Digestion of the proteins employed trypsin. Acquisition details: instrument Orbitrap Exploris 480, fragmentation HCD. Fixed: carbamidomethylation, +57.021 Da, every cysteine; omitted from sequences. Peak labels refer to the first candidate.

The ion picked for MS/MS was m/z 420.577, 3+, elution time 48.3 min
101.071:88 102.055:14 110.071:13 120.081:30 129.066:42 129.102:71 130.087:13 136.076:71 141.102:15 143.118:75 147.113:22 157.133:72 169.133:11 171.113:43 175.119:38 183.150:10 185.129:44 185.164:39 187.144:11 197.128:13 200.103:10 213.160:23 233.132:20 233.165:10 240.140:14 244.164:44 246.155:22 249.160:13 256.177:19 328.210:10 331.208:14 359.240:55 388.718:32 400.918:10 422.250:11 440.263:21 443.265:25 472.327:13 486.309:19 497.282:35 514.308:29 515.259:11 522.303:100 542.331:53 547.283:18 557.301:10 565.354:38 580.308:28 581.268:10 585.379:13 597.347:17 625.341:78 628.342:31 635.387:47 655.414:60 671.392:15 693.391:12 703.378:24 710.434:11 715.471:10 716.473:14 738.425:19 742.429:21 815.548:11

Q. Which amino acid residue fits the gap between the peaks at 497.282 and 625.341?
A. The interval measures 128.059 and matches glutamine (Q), residue mass 128.059.

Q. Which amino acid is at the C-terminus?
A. R (arginine).

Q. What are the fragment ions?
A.
- y(1)+ +R, 175.119
- y(2)+ +A, 246.155
- y(3)+ +L, 359.240
- y(4)+ +Y, 522.303
- y(5)+ +L, 635.387
- b(2)+ +RV, 256.177
- b(4)+ +PS, 440.263
- b(5)+ +G, 497.282
- b(6)+ +Q, 625.341
- b(7)+ +L, 738.425
- b(2)-NH3++, 120.081
- b(4)-H2O+, 422.250
- b(5)-H2O++, 240.140
- a(6)+, 597.347
- a(7)+, 710.434
- Q immonium, 101.071
- Y immonium, 136.076

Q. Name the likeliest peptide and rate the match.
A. RVPSGQLYLAR [99%]

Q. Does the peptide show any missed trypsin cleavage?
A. 1 in total, after R1.

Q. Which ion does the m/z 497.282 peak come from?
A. The ion b(5)+ gives the peak at m/z 497.282; it corresponds to the first 5 residues (RVPSG), charge 1+.

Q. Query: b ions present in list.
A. b2, b4, b5, b6 and b7.